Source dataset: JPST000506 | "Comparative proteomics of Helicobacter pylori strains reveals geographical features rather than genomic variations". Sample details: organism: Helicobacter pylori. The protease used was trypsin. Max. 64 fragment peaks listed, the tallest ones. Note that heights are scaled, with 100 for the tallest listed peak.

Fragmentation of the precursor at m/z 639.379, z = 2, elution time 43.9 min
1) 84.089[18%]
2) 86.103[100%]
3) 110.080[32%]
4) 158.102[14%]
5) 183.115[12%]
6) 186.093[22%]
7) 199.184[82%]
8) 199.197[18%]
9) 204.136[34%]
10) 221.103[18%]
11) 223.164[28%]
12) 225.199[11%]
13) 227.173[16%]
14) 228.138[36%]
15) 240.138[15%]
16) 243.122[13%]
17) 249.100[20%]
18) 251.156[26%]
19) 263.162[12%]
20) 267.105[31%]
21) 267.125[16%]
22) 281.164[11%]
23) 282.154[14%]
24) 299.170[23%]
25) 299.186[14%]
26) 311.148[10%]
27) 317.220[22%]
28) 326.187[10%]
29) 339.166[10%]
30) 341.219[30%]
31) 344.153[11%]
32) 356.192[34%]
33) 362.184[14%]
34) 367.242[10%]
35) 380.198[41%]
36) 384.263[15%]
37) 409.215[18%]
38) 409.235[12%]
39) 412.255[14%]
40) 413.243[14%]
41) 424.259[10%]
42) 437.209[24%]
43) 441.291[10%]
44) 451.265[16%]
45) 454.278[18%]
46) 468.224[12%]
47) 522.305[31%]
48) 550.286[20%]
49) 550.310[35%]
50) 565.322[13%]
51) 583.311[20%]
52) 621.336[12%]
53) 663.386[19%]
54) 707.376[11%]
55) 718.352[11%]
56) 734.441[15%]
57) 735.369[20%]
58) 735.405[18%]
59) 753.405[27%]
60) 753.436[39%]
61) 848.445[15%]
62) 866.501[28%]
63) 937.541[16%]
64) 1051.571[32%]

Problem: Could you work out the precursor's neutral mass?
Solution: 1276.743 Da, from (m/z − 1.00728) × 2.

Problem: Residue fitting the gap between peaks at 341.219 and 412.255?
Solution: Observed 71.036, residue mass 71.037, matched to alanine (A).

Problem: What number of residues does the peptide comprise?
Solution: Residues: 12.

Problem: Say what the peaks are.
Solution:
- 204.14: y2 +GK
- 317.22: y3 +I
- 454.28: y4 +H
- 583.31: y5 +E
- 753.44: y7 +GI
- 866.50: y8 +L
- 937.54: y9 +A
- 1051.57: y10 +N
- 227.17: b2 +LI
- 341.22: b3 +N
- 412.26: b4 +A
- 735.41: y7-H2O
- 565.32: b6-NH3
- 199.18: a2
- 384.26: a4
- 299.17: int. INA
- 356.19: int. NALG
- 362.18: int. IEH-H2O
- 380.20: int. IEH
- 413.24: int. LGIE
- 437.21: int. GIEH

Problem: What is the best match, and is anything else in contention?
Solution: LINALGIEHIGK, 99%

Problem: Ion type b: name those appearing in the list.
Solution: b2, b3 and b4.

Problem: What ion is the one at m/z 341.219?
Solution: The ion b3 gives the peak at m/z 341.219; it corresponds to the first 3 residues (LIN), charge 1+.

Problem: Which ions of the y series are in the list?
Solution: y2, y3, y4, y5, y7, y8, y9 and y10.